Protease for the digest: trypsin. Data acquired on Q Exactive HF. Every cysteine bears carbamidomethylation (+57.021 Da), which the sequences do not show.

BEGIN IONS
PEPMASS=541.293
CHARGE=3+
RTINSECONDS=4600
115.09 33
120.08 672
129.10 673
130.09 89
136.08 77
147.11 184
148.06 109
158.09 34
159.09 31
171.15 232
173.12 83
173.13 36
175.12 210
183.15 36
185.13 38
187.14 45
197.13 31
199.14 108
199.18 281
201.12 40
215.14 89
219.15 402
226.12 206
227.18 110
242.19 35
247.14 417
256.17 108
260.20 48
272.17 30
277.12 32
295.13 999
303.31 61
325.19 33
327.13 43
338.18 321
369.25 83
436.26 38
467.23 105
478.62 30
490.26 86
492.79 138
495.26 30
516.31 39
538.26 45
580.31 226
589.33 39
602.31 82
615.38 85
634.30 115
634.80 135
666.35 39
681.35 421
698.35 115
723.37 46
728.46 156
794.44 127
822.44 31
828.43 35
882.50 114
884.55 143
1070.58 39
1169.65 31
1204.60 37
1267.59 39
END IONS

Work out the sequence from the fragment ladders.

The precursor ion at m/z 541.293 carries charge 3+, so its neutral mass is 1620.857 Da.

y series, reading in from the C-terminus, initial value water plus a proton (19.018):
y1 175.12: +156.10 = R
y2 338.18: +163.06 = Y
y3 467.23: +129.05 = E
y4 580.31: +113.08 = L/I
y5 681.35: +101.04 = T
y6 794.44: +113.09 = L/I
y? 1267.59: +473.15 = an unread stretch
From the last y ion up to MH+: 354.27 = an unread stretch

Start at 1.007 (a proton) and follow the b series from the N-terminus:
b2 227.18: +226.17 = tentatively L/I + L/I
b? 828.43: +601.25 = an unread stretch

b 227.18 plus y 1267.59 differs from the neutral mass plus two protons by 128.10 = K

From these steps alone: {226.17}K{473.15}LTLEYR. Read L as L or I.

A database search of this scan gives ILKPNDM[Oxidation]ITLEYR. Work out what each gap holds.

Gap 226.17 -> IL (226.168)
Gap 473.15 -> PNDM[Oxidation] (473.158)
The whole peptide comes to 1620.855 Da, against 1620.857 measured.

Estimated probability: 99%
Fragment annotation: y_5 at 681.35, y_2 at 338.18, a_2 at 199.18, y_4 at 580.31, y_1 at 175.12, y_10(2+)+i at 634.80, y_6 at 794.44, y_11(2+) at 698.35, y_10(2+) at 634.30, b_2 at 227.18, y_3 at 467.23, y_10-64(2+) at 602.31, Imm-Y at 136.08, int. PND at 327.13, y_10 at 1267.59, y_11-64(2+) at 666.35, b_7 at 828.43, y_1-17 at 158.09